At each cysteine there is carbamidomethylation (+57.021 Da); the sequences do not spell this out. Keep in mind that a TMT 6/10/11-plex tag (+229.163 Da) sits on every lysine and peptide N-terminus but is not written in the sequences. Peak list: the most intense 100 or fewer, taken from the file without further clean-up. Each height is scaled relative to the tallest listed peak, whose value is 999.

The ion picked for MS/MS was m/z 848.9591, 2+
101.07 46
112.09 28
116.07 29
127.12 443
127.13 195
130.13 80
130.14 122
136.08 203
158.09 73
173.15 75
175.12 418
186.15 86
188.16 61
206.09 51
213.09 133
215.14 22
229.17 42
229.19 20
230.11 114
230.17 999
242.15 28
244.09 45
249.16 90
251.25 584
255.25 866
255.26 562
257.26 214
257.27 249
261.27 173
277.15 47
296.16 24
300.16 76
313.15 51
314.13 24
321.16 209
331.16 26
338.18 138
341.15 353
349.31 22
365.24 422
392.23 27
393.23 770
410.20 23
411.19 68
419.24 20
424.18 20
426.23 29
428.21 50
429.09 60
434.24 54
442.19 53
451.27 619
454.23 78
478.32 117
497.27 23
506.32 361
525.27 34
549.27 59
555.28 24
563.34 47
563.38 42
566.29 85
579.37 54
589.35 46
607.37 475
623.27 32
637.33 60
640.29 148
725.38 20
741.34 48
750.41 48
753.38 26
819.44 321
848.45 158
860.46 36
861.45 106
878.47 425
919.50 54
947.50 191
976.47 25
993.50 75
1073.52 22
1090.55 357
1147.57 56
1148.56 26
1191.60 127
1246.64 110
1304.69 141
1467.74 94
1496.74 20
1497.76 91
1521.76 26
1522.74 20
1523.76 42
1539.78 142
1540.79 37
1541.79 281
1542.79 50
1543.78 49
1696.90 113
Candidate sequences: {"YITPDQLADLYR": "99%"}
Molecular formula: C75[13C]4H122N17[15N]O23
Precursor mass error: +0.1 ppm
Matched intensity: 66%
Fragment matches: {"175.12": "y1", "338.18": "y2", "451.27": "y3", "566.29": "y4", "637.33": "y5", "750.41": "y6", "878.47": "y7", "993.50": "y8", "1090.55": "y9", "1191.60": "y10", "1304.69": "y11", "393.23": "b1", "506.32": "b2", "607.37": "b3", "819.44": "b5", "947.50": "b6", "1246.64": "b9", "158.09": "y1-NH3", "321.16": "y2-NH3", "434.24": "y3-NH3", "549.27": "y4-NH3", "860.46": "y7-H2O", "861.45": "y7-NH3", "976.47": "y8-NH3", "1073.52": "y9-NH3", "589.35": "b3-H2O", "365.24": "a1", "478.32": "a2", "579.37": "a3", "919.50": "a6", "1696.90": "prec", "213.09": "int PD", "215.14": "int IT", "242.15": "int QL", "244.09": "int DQ", "249.16": "int LY-CO", "277.15": "int LY", "300.16": "int LAD", "314.13": "int TPD", "341.15": "int PDQ", "428.21": "int DQLA", "442.19": "int TPDQ", "454.23": "int PDQL", "525.27": "int PDQLA", "640.29": "int PDQLAD", "101.07": "immonium Q", "112.09": "immonium R-NH3", "136.08": "immonium Y", "230.17": "cleaved tag", "127.12": "reporter ion", "127.13": "reporter ion", "130.13": "reporter ion", "130.14": "reporter ion"}

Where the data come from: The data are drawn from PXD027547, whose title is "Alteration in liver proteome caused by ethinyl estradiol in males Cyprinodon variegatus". The sample was sourced from Cyprinodon variegatus. enzyme=trypsin. What were the spectra measured on? LTQ Orbitrap Elite.